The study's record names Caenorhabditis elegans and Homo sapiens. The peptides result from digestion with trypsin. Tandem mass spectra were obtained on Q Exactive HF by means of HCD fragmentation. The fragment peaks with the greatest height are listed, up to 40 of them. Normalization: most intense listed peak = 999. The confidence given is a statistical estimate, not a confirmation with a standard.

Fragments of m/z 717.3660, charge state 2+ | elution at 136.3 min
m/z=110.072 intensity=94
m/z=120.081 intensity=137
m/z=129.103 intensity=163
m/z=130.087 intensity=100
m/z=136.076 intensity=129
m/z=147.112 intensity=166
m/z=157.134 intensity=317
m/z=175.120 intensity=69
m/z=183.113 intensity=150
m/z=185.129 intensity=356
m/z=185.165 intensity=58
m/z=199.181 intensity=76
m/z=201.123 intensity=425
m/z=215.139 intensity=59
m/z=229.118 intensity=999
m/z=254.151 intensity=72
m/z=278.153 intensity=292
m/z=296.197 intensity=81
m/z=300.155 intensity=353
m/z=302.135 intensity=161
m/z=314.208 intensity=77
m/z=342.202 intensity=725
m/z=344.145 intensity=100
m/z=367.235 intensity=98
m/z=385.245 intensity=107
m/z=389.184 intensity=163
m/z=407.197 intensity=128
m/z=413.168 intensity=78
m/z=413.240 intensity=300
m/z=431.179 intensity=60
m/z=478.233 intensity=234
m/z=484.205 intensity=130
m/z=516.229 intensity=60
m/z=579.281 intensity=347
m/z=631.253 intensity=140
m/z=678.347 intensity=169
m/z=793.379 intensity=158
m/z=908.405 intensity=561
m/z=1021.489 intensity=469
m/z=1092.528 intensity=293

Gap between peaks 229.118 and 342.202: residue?
Peak-to-peak difference 113.084; matches leucine or isoleucine (L/I), residue mass 113.084.

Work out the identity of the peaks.
129.103: y1-H2O
130.087: y1-NH3
147.112: y1
157.134: internal LA-CO
185.129: internal LA
201.123: a2
229.118: b2
278.153: y2
300.155: internal DLA
302.135: internal TAE
314.208: a3
342.202: b3
344.145: internal IDD
385.245: a4
389.184: y3-H2O
407.197: y3
413.240: b4
431.179: internal DDVT
478.233: y4
579.281: y5
678.347: y6
793.379: y7
908.405: y8
1021.489: y9
1092.528: y10

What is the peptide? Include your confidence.
LDLAIDDVTAEMK (high)

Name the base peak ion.
Ion b2 is the peak at m/z 229.118: the first 2 residues (LD), charge 1+.